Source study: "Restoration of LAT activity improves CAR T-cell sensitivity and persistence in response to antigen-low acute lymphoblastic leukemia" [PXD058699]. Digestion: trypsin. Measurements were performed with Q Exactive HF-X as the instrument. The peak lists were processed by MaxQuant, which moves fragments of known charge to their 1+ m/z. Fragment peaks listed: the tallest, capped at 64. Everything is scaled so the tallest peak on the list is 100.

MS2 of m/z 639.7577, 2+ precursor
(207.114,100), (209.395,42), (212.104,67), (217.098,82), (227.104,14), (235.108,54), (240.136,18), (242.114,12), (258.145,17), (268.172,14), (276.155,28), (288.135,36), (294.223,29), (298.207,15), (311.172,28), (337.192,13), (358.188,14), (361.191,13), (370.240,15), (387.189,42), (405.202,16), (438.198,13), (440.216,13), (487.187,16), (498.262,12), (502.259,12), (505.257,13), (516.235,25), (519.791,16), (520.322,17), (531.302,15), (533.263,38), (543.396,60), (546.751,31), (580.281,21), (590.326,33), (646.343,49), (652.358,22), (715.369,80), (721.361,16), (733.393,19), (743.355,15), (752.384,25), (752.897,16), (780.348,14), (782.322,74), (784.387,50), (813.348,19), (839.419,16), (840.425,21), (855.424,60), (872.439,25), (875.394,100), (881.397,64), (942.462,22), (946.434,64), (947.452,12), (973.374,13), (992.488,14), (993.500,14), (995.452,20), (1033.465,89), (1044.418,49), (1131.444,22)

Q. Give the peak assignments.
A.
ion	m/z
y2 +EK	276.155
y3 +E	405.202
y4 +Q	533.263
y5 +L	646.343
y6 +S[+79.9663]	813.348
y7 +C[+57.0215]	973.374
y7^2	487.187
y8 +A	1044.418
y9 +S	1131.444
b2 +FS	235.108
y2-H2O	258.145
y3-H2O	387.189
y4-NH3	516.235
y6-H3PO4	715.369
y6-H3PO4^2	358.188
y7-H3PO4	875.394
y7-H3PO4^2	438.198
y8-H3PO4	946.434
y9-H3PO4	1033.465
b2-H2O	217.098
b3-H2O	288.135
a2	207.114

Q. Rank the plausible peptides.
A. FSAC[+57.0215]S[+79.9663]LQEEK [high]

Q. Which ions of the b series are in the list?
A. b2.

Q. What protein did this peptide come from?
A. Hyccin (HYCC1, Q9BYI3), residues 481 to 490.

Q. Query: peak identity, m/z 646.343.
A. m/z 646.343 is due to y5, that is, the last 5 residues (LQEEK), charge 1+.